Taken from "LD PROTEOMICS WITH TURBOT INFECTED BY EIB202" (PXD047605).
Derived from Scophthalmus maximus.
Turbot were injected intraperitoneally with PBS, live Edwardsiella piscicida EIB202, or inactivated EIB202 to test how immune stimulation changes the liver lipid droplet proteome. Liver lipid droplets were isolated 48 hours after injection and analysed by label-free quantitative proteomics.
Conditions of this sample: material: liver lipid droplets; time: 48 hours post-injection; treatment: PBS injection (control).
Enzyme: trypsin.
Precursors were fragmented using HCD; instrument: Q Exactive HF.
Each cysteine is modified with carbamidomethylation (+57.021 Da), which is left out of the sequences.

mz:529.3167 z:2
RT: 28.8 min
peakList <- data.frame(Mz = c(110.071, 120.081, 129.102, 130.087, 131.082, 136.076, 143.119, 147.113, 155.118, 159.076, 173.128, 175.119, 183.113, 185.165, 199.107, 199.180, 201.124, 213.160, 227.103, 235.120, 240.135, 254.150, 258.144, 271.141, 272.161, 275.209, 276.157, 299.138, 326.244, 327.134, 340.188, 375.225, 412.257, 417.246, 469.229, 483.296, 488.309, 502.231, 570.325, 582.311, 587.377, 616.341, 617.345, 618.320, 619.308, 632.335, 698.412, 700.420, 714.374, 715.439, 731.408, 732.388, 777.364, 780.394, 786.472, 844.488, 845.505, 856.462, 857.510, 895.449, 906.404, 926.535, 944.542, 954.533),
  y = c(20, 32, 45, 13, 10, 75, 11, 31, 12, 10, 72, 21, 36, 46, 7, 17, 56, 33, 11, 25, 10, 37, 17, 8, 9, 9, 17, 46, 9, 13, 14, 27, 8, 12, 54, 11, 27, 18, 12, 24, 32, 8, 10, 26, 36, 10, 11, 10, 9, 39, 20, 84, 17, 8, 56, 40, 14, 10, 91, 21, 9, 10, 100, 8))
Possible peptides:
1. LSAAQVLVEK, 0.99
Modifications: none
Precursor error: +0.9 ppm
Matched intensity: 52%
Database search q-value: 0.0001
Peak labels:
ion	m/z
y_1-H2O	129.102
y_1-NH3	130.087
SA-CO internal	131.082
y_1	147.113
SA internal	159.076
a_2	173.128
b_2-H2O	183.113
VL-CO internal	185.165
b_2	201.124
VL internal	213.160
b_3-H2O	254.150
y_2-H2O	258.144
AAQ internal	271.141
b_3	272.161
y_2	276.157
y_3	375.225
AQVL internal	412.257
y_4	488.309
b_6	570.325
y_5	587.377
y_6-NH3	698.412
y_6	715.439
y_7	786.472
y_8	857.510
y_9-H2O	926.535
y_9	944.542